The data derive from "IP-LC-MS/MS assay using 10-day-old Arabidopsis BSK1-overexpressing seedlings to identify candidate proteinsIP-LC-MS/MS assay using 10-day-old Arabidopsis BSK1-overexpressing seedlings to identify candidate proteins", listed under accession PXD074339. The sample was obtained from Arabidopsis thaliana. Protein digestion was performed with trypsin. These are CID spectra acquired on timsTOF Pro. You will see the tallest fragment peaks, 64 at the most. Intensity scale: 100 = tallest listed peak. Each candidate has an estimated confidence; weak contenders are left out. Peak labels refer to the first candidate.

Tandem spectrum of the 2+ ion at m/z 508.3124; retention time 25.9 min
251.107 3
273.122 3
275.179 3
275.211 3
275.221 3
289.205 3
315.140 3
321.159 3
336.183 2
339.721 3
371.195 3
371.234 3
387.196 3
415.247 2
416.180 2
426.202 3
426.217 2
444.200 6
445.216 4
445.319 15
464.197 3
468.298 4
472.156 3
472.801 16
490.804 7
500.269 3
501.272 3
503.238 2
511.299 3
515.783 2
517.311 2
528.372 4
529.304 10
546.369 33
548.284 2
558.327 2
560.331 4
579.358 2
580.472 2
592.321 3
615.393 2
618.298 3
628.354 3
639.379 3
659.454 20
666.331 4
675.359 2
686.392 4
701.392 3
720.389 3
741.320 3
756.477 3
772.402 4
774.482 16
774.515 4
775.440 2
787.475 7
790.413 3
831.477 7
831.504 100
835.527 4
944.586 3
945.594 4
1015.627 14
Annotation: [(275.211, "y2"), (445.319, "y4"), (546.369, "y5"), (659.454, "y6"), (774.482, "y7"), (831.504, "y8"), (944.586, "y9"), (472.801, "y9++"), (756.477, "y7-H2O"), (1015.627, "prec")]
Proposed peptide: ALGDLTGIKK
Estimated probability: 99%
Modifications: none; Error: +2.9 ppm; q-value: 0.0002; Precursor neutral mass: 1014.610 Da; Residues the ladder does not order: G7-I8